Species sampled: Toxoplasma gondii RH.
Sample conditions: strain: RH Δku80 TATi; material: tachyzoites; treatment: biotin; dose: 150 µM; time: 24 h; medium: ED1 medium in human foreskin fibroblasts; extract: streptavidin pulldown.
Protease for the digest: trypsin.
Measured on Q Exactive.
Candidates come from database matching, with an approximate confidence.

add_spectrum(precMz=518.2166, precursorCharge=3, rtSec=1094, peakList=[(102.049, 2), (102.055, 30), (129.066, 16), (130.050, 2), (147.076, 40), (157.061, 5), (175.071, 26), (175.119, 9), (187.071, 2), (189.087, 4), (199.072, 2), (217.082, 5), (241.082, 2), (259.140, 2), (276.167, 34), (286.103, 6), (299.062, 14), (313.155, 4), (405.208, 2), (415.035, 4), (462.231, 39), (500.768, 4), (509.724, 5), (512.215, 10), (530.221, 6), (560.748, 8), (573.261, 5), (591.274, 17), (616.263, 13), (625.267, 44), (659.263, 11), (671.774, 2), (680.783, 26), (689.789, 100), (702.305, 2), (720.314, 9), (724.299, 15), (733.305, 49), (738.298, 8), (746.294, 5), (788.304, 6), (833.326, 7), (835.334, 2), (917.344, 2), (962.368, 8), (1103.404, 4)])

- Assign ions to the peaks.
  * 175.119 = y1
* 276.167 = y2
* 405.208 = y3
* 462.231 = y4
* 591.274 = y5
* 720.314 = y6
* 835.334 = y7
* 560.748 = y9²⁺
* 625.267 = y10²⁺
* 689.789 = y11²⁺
* 733.305 = y12²⁺
* 175.071 = b2
* 833.326 = b7
* 962.368 = b8
* 259.140 = y2-NH3
* 573.261 = y5-H2O
* 702.305 = y6-H2O
* 616.263 = y10-H2O²⁺
* 680.783 = y11-H2O²⁺
* 724.299 = y12-H2O²⁺
* 157.061 = b2-H2O
* 286.103 = b3-H2O
* 147.076 = a2
* 512.215 = parent-H2O³⁺
* 187.071 = internal EG
* 189.087 = internal SE-CO
* 199.072 = internal SE-H2O
* 217.082 = internal SE
* 530.221 = internal ERED
* 102.055 = immonium E

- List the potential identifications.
  SSEEREDEEGETR - confident, 99%

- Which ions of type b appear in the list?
  b2, b7 and b8.